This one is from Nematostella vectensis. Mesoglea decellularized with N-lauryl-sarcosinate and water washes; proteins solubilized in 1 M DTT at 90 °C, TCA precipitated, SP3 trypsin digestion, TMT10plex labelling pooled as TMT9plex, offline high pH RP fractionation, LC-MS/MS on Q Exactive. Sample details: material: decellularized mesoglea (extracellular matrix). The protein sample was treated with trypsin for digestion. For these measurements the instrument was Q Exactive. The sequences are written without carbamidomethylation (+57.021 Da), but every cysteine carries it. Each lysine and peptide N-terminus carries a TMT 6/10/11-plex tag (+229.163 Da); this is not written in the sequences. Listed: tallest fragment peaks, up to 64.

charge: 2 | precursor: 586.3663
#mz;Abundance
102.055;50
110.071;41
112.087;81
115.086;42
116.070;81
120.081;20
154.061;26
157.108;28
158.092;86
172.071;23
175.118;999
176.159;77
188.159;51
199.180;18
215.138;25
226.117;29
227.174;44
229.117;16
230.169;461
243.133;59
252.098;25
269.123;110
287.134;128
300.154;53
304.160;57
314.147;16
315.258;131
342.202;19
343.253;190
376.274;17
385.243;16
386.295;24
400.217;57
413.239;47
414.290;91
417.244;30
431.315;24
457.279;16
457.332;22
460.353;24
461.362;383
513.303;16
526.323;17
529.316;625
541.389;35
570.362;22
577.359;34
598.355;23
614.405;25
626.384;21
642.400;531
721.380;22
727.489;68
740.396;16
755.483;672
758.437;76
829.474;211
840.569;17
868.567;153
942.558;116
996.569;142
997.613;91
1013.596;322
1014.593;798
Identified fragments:
102.055  imm(E)
112.087  imm(R-NH3)
157.108  y1-H2O
158.092  y1-NH3
175.118  y1
199.180  internal LL-CO
215.138  internal IE-CO
227.174  internal LL
229.117  internal DL
230.169  intact tag
243.133  internal IE
287.134  y2-NH3
300.154  internal ADL
304.160  y2
315.258  a1
342.202  internal DLL
343.253  b1
386.295  a2
400.217  y3-NH3
413.239  internal ADLL
414.290  b2
417.244  y3
513.303  y4-NH3
529.316  b3
577.359  precursor-H2O 2+
614.405  a4
626.384  y5-NH3
642.400  b4
727.489  a5
755.483  b5
758.437  y6
829.474  y7
840.569  a6
868.567  b6
997.613  b7
Proposed sequence: LADLLIER (almost certain, 99%)
PTMs: only the fixed ones
Elemental formula: C50[13C]4H95N12[15N]O15
Calculated mass: 1170.7175 Da
Share of listed intensity explained: 67%
Species: Nematostella vectensis
Observed mass: 1170.718 Da